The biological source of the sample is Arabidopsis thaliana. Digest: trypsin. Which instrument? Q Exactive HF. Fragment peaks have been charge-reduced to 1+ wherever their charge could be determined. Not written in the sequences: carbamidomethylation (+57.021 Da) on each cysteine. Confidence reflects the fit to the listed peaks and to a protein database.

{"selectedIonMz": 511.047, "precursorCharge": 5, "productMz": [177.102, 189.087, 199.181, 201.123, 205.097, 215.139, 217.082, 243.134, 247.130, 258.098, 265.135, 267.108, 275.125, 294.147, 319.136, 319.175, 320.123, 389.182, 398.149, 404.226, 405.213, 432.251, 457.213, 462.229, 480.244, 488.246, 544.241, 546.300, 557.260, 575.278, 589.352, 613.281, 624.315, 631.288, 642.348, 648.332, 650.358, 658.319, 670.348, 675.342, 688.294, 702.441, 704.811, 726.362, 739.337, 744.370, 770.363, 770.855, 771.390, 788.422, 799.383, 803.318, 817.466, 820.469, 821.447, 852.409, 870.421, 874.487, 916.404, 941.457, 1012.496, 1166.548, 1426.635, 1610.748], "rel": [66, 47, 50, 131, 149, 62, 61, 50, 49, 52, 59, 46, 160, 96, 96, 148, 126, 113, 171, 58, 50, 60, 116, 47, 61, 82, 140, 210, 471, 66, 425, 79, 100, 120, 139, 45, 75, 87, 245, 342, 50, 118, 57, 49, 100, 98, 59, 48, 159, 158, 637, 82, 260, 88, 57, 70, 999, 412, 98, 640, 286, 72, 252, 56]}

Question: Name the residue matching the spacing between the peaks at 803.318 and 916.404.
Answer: The spacing of 113.086 matches leucine or isoleucine (L/I), whose residue mass is 113.084.

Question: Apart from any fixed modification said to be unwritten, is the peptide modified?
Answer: Yes, the peptide has oxidation on M22.

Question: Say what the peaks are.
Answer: 294.147 = y2; 457.213 = y3; 544.241 = y4; 688.294 = y6; 803.318 = y7; 916.404 = y8; 1166.548 = y10; 1426.635 = y12; 770.363 = y13^2; 1610.748 = y14; 275.125 = b2; 557.260 = b5; 670.348 = b6; 799.383 = b7; 870.421 = b8; 941.457 = b9; 1012.496 = b10; 480.244 = y4-CH4SO; 704.811 = y12-H2O^2; 852.409 = b8-H2O; 462.229 = b9-H2O^2; 247.130 = a2; 642.348 = a6; 771.390 = a7; 215.139 = int. IE-CO; 243.134 = int. IE; 267.108 = int. EH; 398.149 = int. MEH

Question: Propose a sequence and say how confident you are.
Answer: HHPGQIEAAAIMEHILDGSSYM(ox)K
Conf.: 99%

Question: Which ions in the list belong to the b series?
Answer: b2, b5, b6, b7, b8, b9 and b10.

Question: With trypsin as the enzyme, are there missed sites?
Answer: Zero.

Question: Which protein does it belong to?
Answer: Phenylalanine ammonia-lyase 2 (PAL2, P45724), residues 311 to 333; number of other genes with the same peptide: 3.

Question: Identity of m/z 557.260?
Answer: The identity of the m/z 557.260 peak is b5: the first 5 residues (HHPGQ), charge 1+.